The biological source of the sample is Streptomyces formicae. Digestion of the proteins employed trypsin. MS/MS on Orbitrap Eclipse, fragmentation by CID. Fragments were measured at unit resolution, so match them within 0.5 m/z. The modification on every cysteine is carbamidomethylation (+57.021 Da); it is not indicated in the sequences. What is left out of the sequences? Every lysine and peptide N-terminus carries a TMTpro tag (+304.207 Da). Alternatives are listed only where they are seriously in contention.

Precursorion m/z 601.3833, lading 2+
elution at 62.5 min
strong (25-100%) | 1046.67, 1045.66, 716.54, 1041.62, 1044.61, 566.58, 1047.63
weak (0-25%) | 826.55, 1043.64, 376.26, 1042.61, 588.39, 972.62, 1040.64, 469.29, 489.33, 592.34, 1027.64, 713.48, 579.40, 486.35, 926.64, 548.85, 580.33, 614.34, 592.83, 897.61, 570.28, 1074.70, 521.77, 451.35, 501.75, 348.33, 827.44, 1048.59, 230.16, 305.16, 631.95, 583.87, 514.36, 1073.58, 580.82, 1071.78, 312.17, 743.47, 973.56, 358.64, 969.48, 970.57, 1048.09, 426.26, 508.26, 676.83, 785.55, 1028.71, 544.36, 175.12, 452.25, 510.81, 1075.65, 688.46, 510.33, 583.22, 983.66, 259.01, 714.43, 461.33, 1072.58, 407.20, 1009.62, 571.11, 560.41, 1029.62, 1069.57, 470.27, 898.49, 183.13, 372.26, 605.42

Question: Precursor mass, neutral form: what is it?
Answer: Mass (neutral) 1200.752 Da, computed as (m/z − 1.00728) × 2.

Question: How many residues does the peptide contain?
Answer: The peptide has 8 residues.

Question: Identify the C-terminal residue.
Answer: R, that is, arginine.

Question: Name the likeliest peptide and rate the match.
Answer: ALVQPLTR
ID confidence: 0.99
Also possible: none in contention

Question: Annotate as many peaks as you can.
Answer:
* 175.12 = y1
* 376.26 = b1
* 469.29 = y4-NH3
* 470.27 = y4-NH3 iso1
* 486.35 = y4
* 489.33 = b2
* 588.39 = b3
* 592.34 = prec-H2O²⁺
* 614.34 = y5
* 713.48 = y6
* 714.43 = y6 iso1
* 716.54 = b4
* 785.55 = a5
* 826.55 = y7
* 827.44 = y7 iso1
* 926.64 = b6
* 1027.64 = b7
* 1028.71 = b7 iso1